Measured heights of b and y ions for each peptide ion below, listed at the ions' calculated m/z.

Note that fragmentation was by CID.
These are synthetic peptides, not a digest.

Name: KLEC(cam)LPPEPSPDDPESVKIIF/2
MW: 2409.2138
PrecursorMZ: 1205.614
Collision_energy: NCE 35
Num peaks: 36
520.349 5 y4+
531.260 1 b4+
619.418 2 y5+
644.344 28 b5+
706.450 2 y6+
739.845 2 b13++
741.396 3 b6+
835.492 24 y7+
883.946 4 y16++
896.409 2 b16++
932.545 54 y8+
940.488 2 y17++
945.943 5 b17++
967.492 38 b8+
1009.991 7 b18++
1020.503 3 y18++
1047.572 9 y9+
1064.544 3 b9+
1066.533 78 b19++
1085.025 1 y19++
1123.075 81 b20++
1141.567 5 y20++
1151.577 11 b10+
1248.629 3 b11+
1259.652 5 y11+
1346.684 1 y12+
1363.656 21 b12+
1443.737 23 y13+
1478.683 100 b13+
1572.779 1 y14+
1669.832 5 y15+
1704.779 6 b15+
1766.885 41 y16+
1791.811 2 b16+
1879.969 2 y17+
1890.879 8 b17+

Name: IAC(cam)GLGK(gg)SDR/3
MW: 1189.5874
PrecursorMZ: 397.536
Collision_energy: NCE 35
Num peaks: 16
175.119 2 y1+
185.128 11 b2+
290.146 1 y2+
310.162 6 y4++
338.672 18 y5++
345.159 5 b3+
377.178 15 y3+
402.181 2 b4+
423.725 7 y7++
503.740 100 y8++
508.745 3 b9++
515.265 4 b5+
539.259 55 y9++
572.286 1 b6+
676.337 5 y5+
846.443 2 y7+

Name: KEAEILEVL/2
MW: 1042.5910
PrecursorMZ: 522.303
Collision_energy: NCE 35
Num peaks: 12
231.170 18 y2+
329.182 1 b3+
360.213 9 y3+
407.221 11 b7++
456.755 100 b8++
458.225 8 b4+
473.297 16 y4+
571.309 18 b5+
586.381 4 y5+
684.393 19 b6+
813.435 58 b7+
912.504 50 b8+

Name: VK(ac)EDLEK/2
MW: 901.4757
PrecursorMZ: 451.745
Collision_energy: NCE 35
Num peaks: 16
147.113 11 y1+
252.637 7 y4++
257.629 7 b4++
270.181 39 b2+
276.155 25 y2+
314.171 1 b5++
317.158 2 y5++
389.239 22 y3+
399.224 11 b3+
402.211 42 y6++
504.266 9 y4+
514.251 15 b4+
627.335 7 b5+
633.309 100 y5+
756.377 13 b6+
803.415 25 y6+

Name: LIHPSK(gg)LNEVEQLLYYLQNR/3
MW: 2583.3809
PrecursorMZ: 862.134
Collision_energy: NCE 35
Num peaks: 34
289.162 5 y2+
364.234 9 b3+
417.220 18 y3+
530.305 28 y4+
573.817 1 b9++
605.833 2 y9++
623.351 5 b10++
670.354 2 y10++
687.872 11 b11++
693.368 56 y5+
751.902 13 b12++
790.457 4 b6+
808.444 100 b13++
841.431 4 y13++
856.431 22 y6+
864.986 2 b14++
903.541 3 b7+
946.517 38 b15++
969.515 42 y7+
1017.584 3 b8+
1019.042 1 y15++
1028.049 21 b16++
1062.558 1 y16++
1082.599 10 y8+
1084.591 19 b17++
1111.084 8 y17++
1146.627 4 b9+
1148.620 30 b18++
1179.614 1 y18++
1205.642 7 b19++
1210.658 6 y9+
1245.695 5 b10+
1339.700 4 y10+
1374.738 2 b11+

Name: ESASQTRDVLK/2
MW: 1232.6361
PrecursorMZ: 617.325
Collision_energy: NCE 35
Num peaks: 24
217.082 2 b2+
260.197 26 y2+
288.119 2 b3+
359.265 52 y3+
366.224 1 y6++
375.151 1 b4+
430.253 2 y7++
438.196 5 b8++
474.292 43 y4+
487.731 5 b9++
503.210 2 b5+
509.288 34 y9++
544.273 9 b10++
552.804 57 y10++
630.393 9 y5+
731.441 26 y6+
760.358 9 b7+
859.500 13 y7+
875.385 81 b8+
946.532 24 y8+
974.454 62 b9+
1017.569 7 y9+
1087.538 100 b10+
1104.601 2 y10+